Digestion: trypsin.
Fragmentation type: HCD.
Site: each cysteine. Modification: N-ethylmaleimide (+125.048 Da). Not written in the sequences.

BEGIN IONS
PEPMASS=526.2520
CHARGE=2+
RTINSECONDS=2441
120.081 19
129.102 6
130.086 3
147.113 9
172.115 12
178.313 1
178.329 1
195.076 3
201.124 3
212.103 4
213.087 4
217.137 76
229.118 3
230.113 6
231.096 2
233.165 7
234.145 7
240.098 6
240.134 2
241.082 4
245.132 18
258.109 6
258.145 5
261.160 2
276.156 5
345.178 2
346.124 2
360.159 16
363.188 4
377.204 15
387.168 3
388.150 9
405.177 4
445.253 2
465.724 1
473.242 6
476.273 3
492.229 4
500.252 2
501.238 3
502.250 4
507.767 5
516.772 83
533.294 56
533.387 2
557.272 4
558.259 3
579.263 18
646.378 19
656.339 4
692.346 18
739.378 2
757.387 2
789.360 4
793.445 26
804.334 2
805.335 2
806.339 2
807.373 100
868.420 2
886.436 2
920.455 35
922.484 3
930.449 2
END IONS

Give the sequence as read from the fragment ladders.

Precursor m/z 526.2520, charge 2+, neutral mass 1050.489 Da.

y ions in order from the C-terminus, measured from water plus a proton (19.018):
y1 147.113: +128.095 = K
y2 234.145: +87.032 = S
y3 363.188: +129.043 = E
y4 492.229: +129.041 = E
y5 579.263: +87.034 = S
y6 692.346: +113.083 = L/I
y7 807.373: +115.027 = D
y8 920.455: +113.082 = L/I
Step from the last y ion to MH+: 131.04 = M

b ladder (N-terminus first), start = proton (1.007):
b2 245.132: +244.125 = maybe F + P, or L/I + M; order not shown
b3 360.159: +115.027 = D
b4 473.242: +113.083 = L/I

The matching sequence is MLDLSEESK, which has a calculated mass of 1050.490 Da. Note that the steps do not separate L from I.

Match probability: 99%
Ions assigned:
807.373,y7
217.137,a2
920.455,y8
692.346,y6
579.263,y5
245.132,b2
360.159,b3
147.113,y1
234.145,y2
129.102,y1-18
473.242,b4
789.360,y7-18
492.229,y4
363.188,y3
130.086,y1-17
229.118,int(LD)
201.124,int(LS)
345.178,y3-18
346.124,int(SEE)